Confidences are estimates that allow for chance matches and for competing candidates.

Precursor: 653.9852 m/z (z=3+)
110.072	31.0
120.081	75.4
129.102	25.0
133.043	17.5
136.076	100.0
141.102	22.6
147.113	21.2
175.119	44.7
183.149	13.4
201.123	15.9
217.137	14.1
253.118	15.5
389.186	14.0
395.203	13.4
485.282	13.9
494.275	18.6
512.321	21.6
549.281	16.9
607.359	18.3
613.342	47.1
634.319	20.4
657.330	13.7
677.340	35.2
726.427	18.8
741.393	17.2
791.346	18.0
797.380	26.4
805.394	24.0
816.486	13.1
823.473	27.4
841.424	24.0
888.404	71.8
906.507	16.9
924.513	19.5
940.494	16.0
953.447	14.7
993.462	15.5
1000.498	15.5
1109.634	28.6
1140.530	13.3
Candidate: KNDLYYVNC[+57.0215]IQNM[+15.9949]LR, probability 90%
Modifications: carbamidomethylation on C9 and oxidation on M13
Theoretical neutral mass: 1958.9343 Da
Share of listed intensity explained: 37%
Bond coverage: 5 of 14
Peak labels: 175.119 = y(1), 549.281 = y(4), 677.340 = y(5), 634.319 = b(5), 797.380 = b(6), 485.282 = y(4)-CH4SO, 613.342 = y(5)-CH4SO, 726.427 = y(6)-CH4SO, 1000.498 = y(8)-CH4SO, 993.462 = b(8)-NH3, 133.043 = immonium C(cam), 136.076 = immonium Y

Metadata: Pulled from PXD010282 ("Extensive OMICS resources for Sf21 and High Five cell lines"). Species in the dataset: Spodoptera frugiperda and Trichoplusia ni. Sample details: strain: Sf21; material: cells; extract: tryptic peptides, high pH reversed-phase prefractionated; method: MaxQuant Andromeda peak list, HCD FTMS. Cleavage enzyme: trypsin. Fragment peaks have been charge-reduced to 1+ wherever their charge could be determined.